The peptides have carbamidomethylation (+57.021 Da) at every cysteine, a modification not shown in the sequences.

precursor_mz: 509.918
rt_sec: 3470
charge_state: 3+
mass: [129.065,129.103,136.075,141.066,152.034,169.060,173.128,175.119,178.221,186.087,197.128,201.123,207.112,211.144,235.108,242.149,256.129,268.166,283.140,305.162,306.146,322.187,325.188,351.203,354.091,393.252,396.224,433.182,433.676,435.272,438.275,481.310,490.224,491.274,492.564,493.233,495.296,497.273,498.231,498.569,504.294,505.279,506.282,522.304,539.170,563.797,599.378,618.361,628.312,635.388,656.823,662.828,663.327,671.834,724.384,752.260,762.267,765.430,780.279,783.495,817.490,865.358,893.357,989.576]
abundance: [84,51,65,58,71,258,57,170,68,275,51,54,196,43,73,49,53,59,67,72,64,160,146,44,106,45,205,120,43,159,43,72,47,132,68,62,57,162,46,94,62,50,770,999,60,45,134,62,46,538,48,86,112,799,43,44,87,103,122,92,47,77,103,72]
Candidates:
- GQSEDPGSLLSLFR + a sodium ion in place of a proton (+21.982 Da) (site open) (0.90)
Taxon: Homo sapiens
Peak identities: 169.06 (b2-NH3), 173.13 (SL-CO internal), 175.12 (y1), 186.09 (b2), 201.12 (SL internal), 305.16 (y2-NH3), 322.19 (y2), 354.09 (SED(na) internal), 435.27 (y3), 495.30 (y9++), 504.29 (y4-H2O), 505.28 (y4-NH3), 522.30 (y4), 539.17 (b5), 563.80 (y10++), 618.36 (y5-NH3), 628.31 (y11++), 635.39 (y5), 662.83 (y12-H2O++), 663.33 (y12-NH3++), 671.83 (y12++), 762.27 (b8-H2O), 780.28 (b8), 817.49 (y7-H2O), 893.36 (b9), 989.58 (y9)

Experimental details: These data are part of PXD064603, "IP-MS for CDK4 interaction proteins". The biological source of the sample is Homo sapiens. Flag immunoprecipitation-mass spectrometry was used to find proteins that interact with CDK4, seeking deubiquitinases that control CDK4 stability. HEK-293T cells were transfected with Flag-tagged CDK4 or an empty Flag vector and the anti-Flag pull-downs were compared. Experimental condition: strain: HEK-293T; material: cells; genotype: Flag empty vector; treatment: anti-Flag immunoprecipitation; time: 48 h after transfection; extract: Flag M2-agarose pull-down, SDS-PAGE. Digestion of the proteins employed trypsin. Note that the data were acquired on Orbitrap Fusion Lumos with HCD fragmentation.